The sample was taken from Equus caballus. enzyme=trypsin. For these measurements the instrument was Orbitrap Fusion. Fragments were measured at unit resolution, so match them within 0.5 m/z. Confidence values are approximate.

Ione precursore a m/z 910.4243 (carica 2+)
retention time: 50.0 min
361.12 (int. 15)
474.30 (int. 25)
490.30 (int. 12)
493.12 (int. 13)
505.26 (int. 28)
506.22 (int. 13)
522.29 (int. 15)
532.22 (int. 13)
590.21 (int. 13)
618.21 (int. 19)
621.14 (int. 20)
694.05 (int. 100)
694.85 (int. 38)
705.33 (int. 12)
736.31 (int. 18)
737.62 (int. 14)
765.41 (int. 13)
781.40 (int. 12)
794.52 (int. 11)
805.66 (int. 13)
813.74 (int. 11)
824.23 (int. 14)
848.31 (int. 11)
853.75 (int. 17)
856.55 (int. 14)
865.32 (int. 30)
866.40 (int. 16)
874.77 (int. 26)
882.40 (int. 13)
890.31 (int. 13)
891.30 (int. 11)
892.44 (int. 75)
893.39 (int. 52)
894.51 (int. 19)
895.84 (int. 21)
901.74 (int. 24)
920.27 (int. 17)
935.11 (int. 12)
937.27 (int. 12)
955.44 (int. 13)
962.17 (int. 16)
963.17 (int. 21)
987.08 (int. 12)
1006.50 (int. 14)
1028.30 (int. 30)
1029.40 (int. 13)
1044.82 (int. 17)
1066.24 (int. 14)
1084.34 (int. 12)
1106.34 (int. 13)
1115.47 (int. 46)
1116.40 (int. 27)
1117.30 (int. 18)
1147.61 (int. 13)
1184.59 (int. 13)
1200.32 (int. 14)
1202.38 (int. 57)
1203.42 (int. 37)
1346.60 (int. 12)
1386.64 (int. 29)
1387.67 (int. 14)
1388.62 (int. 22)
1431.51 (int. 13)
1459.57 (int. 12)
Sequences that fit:
1. IFEDLSSYEDFLDAR - 99%
Modified residues: none
Precursor mass error: +1.6 ppm
Matched intensity: 38%
Cleavages seen: 10 of 14
Source protein: Leucyl-cystinyl aminopeptidase (LNPEP, A0A9L0TDM5)
Protein positions: 531-545
Precursor neutral mass: 1818.834 Da
Fragment matches:
361.12 (int. 15) (y3)
474.30 (int. 25) (y4)
490.30 (int. 12) (unknown)
493.12 (int. 13) (unknown)
505.26 (int. 28) (b4)
506.22 (int. 13) (b4 isotope)
522.29 (int. 15) (unknown)
532.22 (int. 13) (unknown)
590.21 (int. 13) (a5)
618.21 (int. 19) (b5)
621.14 (int. 20) (y5)
694.05 (int. 100) (unknown)
694.85 (int. 38) (unknown)
705.33 (int. 12) (b6)
736.31 (int. 18) (y6)
737.62 (int. 14) (unknown)
765.41 (int. 13) (unknown)
781.40 (int. 12) (unknown)
794.52 (int. 11) (unknown)
805.66 (int. 13) (unknown)
813.74 (int. 11) (unknown)
824.23 (int. 14) (unknown)
848.31 (int. 11) (y7-NH3)
853.75 (int. 17) (y14++)
856.55 (int. 14) (unknown)
865.32 (int. 30) (y7)
866.40 (int. 16) (y7 isotope)
874.77 (int. 26) (unknown)
882.40 (int. 13) (unknown)
890.31 (int. 13) (unknown)
891.30 (int. 11) (unknown)
892.44 (int. 75) (unknown)
893.39 (int. 52) (unknown)
894.51 (int. 19) (unknown)
895.84 (int. 21) (unknown)
901.74 (int. 24) (unknown)
920.27 (int. 17) (unknown)
935.11 (int. 12) (unknown)
937.27 (int. 12) (b8-H2O)
955.44 (int. 13) (b8)
962.17 (int. 16) (unknown)
963.17 (int. 21) (unknown)
987.08 (int. 12) (unknown)
1006.50 (int. 14) (unknown)
1028.30 (int. 30) (y8)
1029.40 (int. 13) (y8 isotope)
1044.82 (int. 17) (unknown)
1066.24 (int. 14) (unknown)
1084.34 (int. 12) (b9)
1106.34 (int. 13) (unknown)
1115.47 (int. 46) (y9)
1116.40 (int. 27) (y9 isotope)
1117.30 (int. 18) (unknown)
1147.61 (int. 13) (unknown)
1184.59 (int. 13) (unknown)
1200.32 (int. 14) (unknown)
1202.38 (int. 57) (y10)
1203.42 (int. 37) (y10 isotope)
1346.60 (int. 12) (b11)
1386.64 (int. 29) (unknown)
1387.67 (int. 14) (unknown)
1388.62 (int. 22) (unknown)
1431.51 (int. 13) (unknown)
1459.57 (int. 12) (b12)